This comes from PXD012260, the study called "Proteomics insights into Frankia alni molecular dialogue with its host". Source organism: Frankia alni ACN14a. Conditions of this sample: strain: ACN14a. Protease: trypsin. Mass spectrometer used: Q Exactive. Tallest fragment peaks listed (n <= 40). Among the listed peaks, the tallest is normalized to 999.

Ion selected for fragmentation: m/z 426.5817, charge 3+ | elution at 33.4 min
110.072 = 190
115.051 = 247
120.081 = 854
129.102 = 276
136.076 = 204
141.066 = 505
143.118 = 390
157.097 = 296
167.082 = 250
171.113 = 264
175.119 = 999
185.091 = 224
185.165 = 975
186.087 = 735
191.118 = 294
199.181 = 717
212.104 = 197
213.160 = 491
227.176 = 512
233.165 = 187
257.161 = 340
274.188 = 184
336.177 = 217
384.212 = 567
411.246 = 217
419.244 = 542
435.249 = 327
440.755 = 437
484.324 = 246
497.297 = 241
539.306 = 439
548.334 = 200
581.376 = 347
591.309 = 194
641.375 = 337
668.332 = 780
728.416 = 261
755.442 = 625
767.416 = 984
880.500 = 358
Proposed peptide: GGAVLLVEQHVR
Estimated confidence: near certain, 99%
Precursor mass error: -1.5 ppm
Intensity explained: 36%
Bond coverage: 9 of 11
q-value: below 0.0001
Protein match: High-affinity branched-chain amino acid transport protein (ABC superfamily, atp_bind) (FRAAL0326, Q0RTU6)
Position in protein: 199-210
Taxon: Frankia alni
Stretches of unproven order: V7-E8
Peak identities:
110.072 = 190 <imm(H)>
115.051 = 247 <b_2>
120.081 = 854 <?>
129.102 = 276 <?>
136.076 = 204 <?>
141.066 = 505 <?>
143.118 = 390 <?>
157.097 = 296 <?>
167.082 = 250 <?>
171.113 = 264 <?>
175.119 = 999 <y_1>
185.091 = 224 <?>
185.165 = 975 <?>
186.087 = 735 <b_3>
191.118 = 294 <?>
199.181 = 717 <?>
212.104 = 197 <?>
213.160 = 491 <?>
227.176 = 512 <?>
233.165 = 187 <?>
257.161 = 340 <y_2-17>
274.188 = 184 <y_2>
336.177 = 217 <?>
384.212 = 567 <y_6^2+>
411.246 = 217 <y_3>
419.244 = 542 <?>
435.249 = 327 <?>
440.755 = 437 <y_7^2+>
484.324 = 246 <?>
497.297 = 241 <y_8^2+>
539.306 = 439 <y_4>
548.334 = 200 <?>
581.376 = 347 <?>
591.309 = 194 <?>
641.375 = 337 <?>
668.332 = 780 <?>
728.416 = 261 <?>
755.442 = 625 <?>
767.416 = 984 <y_6>
880.500 = 358 <y_7>